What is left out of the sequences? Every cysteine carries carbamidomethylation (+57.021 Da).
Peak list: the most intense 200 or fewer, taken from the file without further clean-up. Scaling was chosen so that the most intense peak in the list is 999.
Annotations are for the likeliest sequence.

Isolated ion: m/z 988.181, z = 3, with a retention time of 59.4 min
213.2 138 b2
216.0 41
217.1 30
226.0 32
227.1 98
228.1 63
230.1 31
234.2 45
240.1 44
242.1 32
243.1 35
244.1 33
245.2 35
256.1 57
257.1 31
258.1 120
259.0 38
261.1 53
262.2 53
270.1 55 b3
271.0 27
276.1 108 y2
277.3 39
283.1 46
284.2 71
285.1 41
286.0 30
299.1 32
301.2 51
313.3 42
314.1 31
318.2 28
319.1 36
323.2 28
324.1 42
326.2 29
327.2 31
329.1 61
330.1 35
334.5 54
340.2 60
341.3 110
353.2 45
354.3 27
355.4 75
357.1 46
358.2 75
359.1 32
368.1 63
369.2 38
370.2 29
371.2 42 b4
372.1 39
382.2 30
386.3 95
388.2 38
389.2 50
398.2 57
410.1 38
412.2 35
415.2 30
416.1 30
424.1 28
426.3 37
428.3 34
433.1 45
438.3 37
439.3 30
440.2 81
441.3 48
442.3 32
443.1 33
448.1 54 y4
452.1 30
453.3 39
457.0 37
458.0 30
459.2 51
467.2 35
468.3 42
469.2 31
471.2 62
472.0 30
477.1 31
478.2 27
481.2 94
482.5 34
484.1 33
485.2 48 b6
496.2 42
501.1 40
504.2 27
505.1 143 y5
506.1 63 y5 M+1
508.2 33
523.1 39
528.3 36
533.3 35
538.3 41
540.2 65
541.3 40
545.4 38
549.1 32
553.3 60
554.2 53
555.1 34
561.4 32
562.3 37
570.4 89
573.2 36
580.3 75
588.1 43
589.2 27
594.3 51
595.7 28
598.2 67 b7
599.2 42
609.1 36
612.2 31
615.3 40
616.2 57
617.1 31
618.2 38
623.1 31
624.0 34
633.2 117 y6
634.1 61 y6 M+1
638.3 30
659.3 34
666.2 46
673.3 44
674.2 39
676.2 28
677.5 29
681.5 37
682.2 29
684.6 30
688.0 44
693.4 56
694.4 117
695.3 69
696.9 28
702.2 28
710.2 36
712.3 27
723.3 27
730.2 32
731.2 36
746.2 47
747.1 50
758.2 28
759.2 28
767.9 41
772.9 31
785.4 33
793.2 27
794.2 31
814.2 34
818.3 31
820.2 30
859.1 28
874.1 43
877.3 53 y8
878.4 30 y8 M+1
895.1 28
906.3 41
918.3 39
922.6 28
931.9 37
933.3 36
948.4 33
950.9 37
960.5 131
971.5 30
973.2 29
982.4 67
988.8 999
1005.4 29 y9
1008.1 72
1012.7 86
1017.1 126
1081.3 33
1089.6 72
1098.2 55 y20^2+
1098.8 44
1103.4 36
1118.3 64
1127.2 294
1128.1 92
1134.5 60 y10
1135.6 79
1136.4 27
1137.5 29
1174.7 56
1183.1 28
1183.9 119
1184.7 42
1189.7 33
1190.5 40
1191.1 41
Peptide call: LVGTGGLLGYLGTNDAVKVEQMIQGGDEK
Confidence: 90%
Modifications: none
Theoretical neutral mass: 2961.5117 Da
Intensity explained: 11%
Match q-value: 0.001
Protein's organism: Bacillus subtilis
Measured neutral mass: 2961.521 Da
Stretches of unproven order: L1-V2, L8-G9, Y10-V19, M22-I23, G26-D27, E28-K29

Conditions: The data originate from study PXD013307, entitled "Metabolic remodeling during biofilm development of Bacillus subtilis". Biological source: Bacillus subtilis subsp. subtilis NCIB 3610 = ATCC 6051 = DSM 10. The sample: strain: NCIB 3610; material: pellicle biofilm cells; time: 28 h. Proteins were cut into peptides with trypsin. Fragmentation type: HCD. Fragments were measured at unit resolution, so match them within 0.5 m/z.